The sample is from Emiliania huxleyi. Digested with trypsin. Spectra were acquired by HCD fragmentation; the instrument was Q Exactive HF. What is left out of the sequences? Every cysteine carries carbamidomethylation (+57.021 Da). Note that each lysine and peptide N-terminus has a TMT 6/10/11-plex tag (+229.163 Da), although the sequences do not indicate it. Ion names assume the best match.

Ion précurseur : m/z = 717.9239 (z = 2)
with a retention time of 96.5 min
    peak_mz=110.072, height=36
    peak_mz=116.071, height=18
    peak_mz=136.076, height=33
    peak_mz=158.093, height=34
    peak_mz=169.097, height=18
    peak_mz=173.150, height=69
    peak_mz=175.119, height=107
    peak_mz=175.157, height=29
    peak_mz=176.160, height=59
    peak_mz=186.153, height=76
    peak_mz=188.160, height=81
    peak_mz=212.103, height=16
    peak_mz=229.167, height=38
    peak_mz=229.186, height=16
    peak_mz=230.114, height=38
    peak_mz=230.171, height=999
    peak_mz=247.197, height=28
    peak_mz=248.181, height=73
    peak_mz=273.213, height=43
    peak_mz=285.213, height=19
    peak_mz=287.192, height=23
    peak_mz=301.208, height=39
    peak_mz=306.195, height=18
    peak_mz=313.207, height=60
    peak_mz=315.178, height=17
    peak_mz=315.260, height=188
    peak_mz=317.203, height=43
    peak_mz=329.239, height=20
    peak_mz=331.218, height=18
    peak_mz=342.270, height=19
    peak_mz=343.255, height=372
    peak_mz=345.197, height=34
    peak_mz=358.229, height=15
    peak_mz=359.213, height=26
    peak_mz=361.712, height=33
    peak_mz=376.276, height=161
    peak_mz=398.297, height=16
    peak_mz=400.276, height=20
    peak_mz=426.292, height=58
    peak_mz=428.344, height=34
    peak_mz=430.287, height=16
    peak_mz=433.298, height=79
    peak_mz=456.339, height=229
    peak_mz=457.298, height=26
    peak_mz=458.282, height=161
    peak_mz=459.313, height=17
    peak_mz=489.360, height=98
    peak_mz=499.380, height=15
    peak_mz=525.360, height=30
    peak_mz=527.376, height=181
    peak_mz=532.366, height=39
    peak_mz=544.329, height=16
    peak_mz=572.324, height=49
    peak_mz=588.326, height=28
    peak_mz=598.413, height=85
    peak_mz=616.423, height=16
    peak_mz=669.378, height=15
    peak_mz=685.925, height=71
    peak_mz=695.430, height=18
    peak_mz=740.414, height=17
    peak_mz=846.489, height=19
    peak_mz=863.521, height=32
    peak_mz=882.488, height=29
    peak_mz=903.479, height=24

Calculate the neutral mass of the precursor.
A neutral mass of 1433.833 Da follows from (m/z − 1.00728) × 2.

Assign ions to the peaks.
y1 +K (376.276); y2 +G (433.298); y3 +V (532.366); y4 +Y (695.430); y6 +PA (863.521); b1 +I (343.255); b2 +D (458.282); b3 +N (572.324); b4 +P (669.378); b5 +A (740.414); b6 +Y (903.479); y6-NH3 (846.489); a1 (315.260); a2 (430.287); a3 (544.329); imm(Y) (136.076); whole tag (230.171)

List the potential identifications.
{"IDNPAYVGK": "99%"}